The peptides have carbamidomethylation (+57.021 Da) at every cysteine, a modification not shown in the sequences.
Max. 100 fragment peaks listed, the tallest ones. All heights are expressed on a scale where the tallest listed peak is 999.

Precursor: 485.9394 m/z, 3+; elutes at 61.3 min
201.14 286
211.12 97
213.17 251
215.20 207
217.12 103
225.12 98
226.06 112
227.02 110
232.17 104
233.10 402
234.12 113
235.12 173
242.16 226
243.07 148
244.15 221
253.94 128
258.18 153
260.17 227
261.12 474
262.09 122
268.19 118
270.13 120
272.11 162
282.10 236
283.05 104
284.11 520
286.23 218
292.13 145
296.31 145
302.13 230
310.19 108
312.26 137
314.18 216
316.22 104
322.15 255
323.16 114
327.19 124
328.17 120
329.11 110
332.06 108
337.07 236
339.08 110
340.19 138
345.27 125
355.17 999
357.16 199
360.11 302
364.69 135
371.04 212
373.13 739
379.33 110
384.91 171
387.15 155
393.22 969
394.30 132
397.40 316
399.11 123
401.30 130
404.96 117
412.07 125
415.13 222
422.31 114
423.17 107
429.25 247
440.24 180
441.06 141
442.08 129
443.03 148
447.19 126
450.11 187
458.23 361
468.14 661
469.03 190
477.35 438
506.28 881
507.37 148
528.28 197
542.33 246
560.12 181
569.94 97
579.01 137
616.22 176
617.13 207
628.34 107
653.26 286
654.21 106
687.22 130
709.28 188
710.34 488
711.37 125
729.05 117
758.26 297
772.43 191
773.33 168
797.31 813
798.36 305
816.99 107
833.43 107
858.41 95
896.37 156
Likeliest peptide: ISVPYVSGFLAFR
Match probability: 99%
PTMs: none
Protein: Endonuclease V (nfi, P96724)
Organism: Bacillus subtilis
Precursor neutral mass: 1454.796 Da
Residues the ladder does not order: I1-S2, P4-V6, F12-R13
Explained peaks: y2 (322.15) | y3 (393.22) | y4 (506.28) | y5 (653.26) | y6 (710.34) | y7 (797.31) | y10 2+ (579.01) | y11 2+ (628.34) | b2 (201.14) | y3 isotope (394.30) | y4 isotope (507.37) | y5 isotope (654.21) | y6 isotope (711.37) | y7 isotope (798.36)

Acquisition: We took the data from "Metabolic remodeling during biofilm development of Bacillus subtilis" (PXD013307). Material from Bacillus subtilis subsp. subtilis NCIB 3610 = ATCC 6051 = DSM 10 was analysed. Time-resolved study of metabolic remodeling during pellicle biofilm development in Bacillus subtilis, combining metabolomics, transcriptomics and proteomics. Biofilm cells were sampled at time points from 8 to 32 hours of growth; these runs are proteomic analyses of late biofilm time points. Experimental condition: strain: NCIB 3610; material: pellicle biofilm cells; time: 32 h. For digestion, trypsin was used. Fragmentation was done with HCD. Fragment masses are of low resolution, good to about 0.5 m/z.